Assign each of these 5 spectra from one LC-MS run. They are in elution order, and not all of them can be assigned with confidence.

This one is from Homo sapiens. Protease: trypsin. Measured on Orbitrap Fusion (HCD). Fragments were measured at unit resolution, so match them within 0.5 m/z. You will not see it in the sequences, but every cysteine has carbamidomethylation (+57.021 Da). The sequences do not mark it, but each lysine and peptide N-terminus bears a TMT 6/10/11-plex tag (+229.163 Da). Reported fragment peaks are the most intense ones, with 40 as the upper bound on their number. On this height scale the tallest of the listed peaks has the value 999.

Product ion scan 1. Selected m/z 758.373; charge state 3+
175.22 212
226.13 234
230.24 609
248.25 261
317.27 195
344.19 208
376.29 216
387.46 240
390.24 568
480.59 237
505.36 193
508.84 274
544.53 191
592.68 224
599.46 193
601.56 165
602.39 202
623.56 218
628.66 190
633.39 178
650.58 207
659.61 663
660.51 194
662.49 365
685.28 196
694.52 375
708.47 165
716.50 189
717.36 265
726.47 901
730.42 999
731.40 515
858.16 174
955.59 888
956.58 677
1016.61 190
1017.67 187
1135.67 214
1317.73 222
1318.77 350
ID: REEEVSGVSDPQPQDAGSR as its M+1 isotope (99%)
Identified fragments:
175.22 212 y1
226.13 234 unknown
230.24 609 unknown
248.25 261 unknown
317.27 195 y6 2+
344.19 208 unknown
376.29 216 unknown
387.46 240 b4 2+
390.24 568 y4
480.59 237 b6 2+
505.36 193 y5
508.84 274 b7 2+
544.53 191 unknown
592.68 224 unknown
599.46 193 unknown
601.56 165 unknown
602.39 202 unknown
623.56 218 unknown
628.66 190 unknown
633.39 178 y6
650.58 207 b10-H2O 2+
659.61 663 b10 2+
660.51 194 unknown
662.49 365 unknown
685.28 196 unknown
694.52 375 unknown
708.47 165 unknown
716.50 189 unknown
717.36 265 unknown
726.47 901 unknown
730.42 999 y7
731.40 515 y7 isotope
858.16 174 unknown
955.59 888 y9
956.58 677 y9 isotope
1016.61 190 b7
1017.67 187 unknown
1135.67 214 unknown
1317.73 222 b10
1318.77 350 unknown

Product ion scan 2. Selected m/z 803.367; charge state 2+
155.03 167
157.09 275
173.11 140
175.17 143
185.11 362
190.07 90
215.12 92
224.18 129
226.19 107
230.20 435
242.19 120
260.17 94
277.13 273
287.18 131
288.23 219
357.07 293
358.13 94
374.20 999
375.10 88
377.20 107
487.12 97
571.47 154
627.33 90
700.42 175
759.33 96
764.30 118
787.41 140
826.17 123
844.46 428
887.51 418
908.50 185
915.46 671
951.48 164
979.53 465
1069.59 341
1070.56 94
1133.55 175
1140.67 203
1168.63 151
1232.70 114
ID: M(ox)EEESGAPGVPSGN (99%)
Identified fragments:
155.03 167 unknown
157.09 275 unknown
173.11 140 y2-NH3
175.17 143 unknown
185.11 362 unknown
190.07 90 y2
215.12 92 unknown
224.18 129 unknown
226.19 107 unknown
230.20 435 unknown
242.19 120 unknown
260.17 94 y3-NH3
277.13 273 y3
287.18 131 unknown
288.23 219 unknown
357.07 293 unknown
358.13 94 unknown
374.20 999 y4
375.10 88 y4 isotope
377.20 107 b1
487.12 97 unknown
571.47 154 unknown
627.33 90 y7
700.42 175 unknown
759.33 96 unknown
764.30 118 b4
787.41 140 unknown
826.17 123 unknown
844.46 428 unknown
887.51 418 unknown
908.50 185 b6
915.46 671 unknown
951.48 164 a7
979.53 465 b7
1069.59 341 unknown
1070.56 94 unknown
1133.55 175 b9
1140.67 203 unknown
1168.63 151 unknown
1232.70 114 b10

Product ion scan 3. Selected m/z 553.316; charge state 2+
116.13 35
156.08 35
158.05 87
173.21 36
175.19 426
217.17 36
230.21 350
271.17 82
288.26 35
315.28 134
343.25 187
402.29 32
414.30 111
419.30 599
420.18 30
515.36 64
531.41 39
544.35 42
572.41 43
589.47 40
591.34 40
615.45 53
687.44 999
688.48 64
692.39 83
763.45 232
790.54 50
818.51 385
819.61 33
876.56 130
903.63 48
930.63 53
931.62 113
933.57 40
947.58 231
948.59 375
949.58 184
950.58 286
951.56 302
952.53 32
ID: LATGDMLR (99%)
Identified fragments:
116.13 35 unknown
156.08 35 unknown
158.05 87 y1-NH3
173.21 36 unknown
175.19 426 y1
217.17 36 unknown
230.21 350 unknown
271.17 82 y2-NH3
288.26 35 y2
315.28 134 a1
343.25 187 b1
402.29 32 y3-NH3
414.30 111 b2
419.30 599 y3
420.18 30 y3 isotope
515.36 64 b3
531.41 39 unknown
544.35 42 unknown
572.41 43 b4
589.47 40 unknown
591.34 40 y5
615.45 53 unknown
687.44 999 b5
688.48 64 b5 isotope
692.39 83 y6
763.45 232 y7
790.54 50 a6
818.51 385 b6
819.61 33 b6 isotope
876.56 130 unknown
903.63 48 a7
930.63 53 unknown
931.62 113 b7
933.57 40 unknown
947.58 231 unknown
948.59 375 unknown
949.58 184 unknown
950.58 286 unknown
951.56 302 unknown
952.53 32 unknown

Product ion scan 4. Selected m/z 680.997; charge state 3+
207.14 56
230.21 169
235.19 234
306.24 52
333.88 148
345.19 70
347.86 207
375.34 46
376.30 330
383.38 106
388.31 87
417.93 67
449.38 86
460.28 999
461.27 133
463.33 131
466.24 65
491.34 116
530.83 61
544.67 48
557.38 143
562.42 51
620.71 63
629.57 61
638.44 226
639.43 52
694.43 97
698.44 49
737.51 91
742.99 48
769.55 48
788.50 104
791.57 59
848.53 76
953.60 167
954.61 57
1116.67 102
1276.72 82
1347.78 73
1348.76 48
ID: DDPHACYS(fo)TVFDK (60%) or DDPHACYST(fo)VFDK (30%)
These differ only in where the modification sits.
Identified fragments for the first candidate:
207.14 56 unknown
230.21 169 unknown
235.19 234 unknown
306.24 52 unknown
333.88 148 unknown
345.19 70 b1
347.86 207 b4 2+
375.34 46 unknown
376.30 330 y1
383.38 106 b5 2+
388.31 87 unknown
417.93 67 unknown
449.38 86 unknown
460.28 999 b2
461.27 133 b2 isotope
463.33 131 b6 2+
466.24 65 unknown
491.34 116 y2
530.83 61 unknown
544.67 48 b7 2+
557.38 143 b3
562.42 51 unknown
620.71 63 unknown
629.57 61 unknown
638.44 226 y3
639.43 52 y3 isotope
694.43 97 b4
698.44 49 unknown
737.51 91 y4
742.99 48 y10 2+
769.55 48 unknown
788.50 104 unknown
791.57 59 y11 2+
848.53 76 unknown
953.60 167 y6
954.61 57 y6 isotope
1116.67 102 y7
1276.72 82 y8
1347.78 73 y9
1348.76 48 y9 isotope

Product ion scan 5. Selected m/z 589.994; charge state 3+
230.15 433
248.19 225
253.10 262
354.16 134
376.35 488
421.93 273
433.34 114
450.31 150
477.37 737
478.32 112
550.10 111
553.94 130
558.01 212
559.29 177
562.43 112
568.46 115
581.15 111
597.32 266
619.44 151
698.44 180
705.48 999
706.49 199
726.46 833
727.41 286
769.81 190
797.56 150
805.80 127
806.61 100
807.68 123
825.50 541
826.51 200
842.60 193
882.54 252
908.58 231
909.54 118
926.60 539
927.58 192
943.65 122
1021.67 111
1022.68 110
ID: GYFEVTHDITK (99%)
Identified fragments:
230.15 433 unknown
248.19 225 unknown
253.10 262 unknown
354.16 134 unknown
376.35 488 y1
421.93 273 y5 2+
433.34 114 unknown
450.31 150 b2
477.37 737 y2
478.32 112 y2 isotope
550.10 111 unknown
553.94 130 unknown
558.01 212 unknown
559.29 177 unknown
562.43 112 unknown
568.46 115 unknown
581.15 111 unknown
597.32 266 b3
619.44 151 unknown
698.44 180 a4
705.48 999 y4
706.49 199 y4 isotope
726.46 833 b4
727.41 286 b4 isotope
769.81 190 unknown
797.56 150 unknown
805.80 127 unknown
806.61 100 unknown
807.68 123 unknown
825.50 541 b5
826.51 200 b5 isotope
842.60 193 y5
882.54 252 unknown
908.58 231 b6-H2O
909.54 118 b6-H2O isotope
926.60 539 b6
927.58 192 b6 isotope
943.65 122 y6
1021.67 111 unknown
1022.68 110 unknown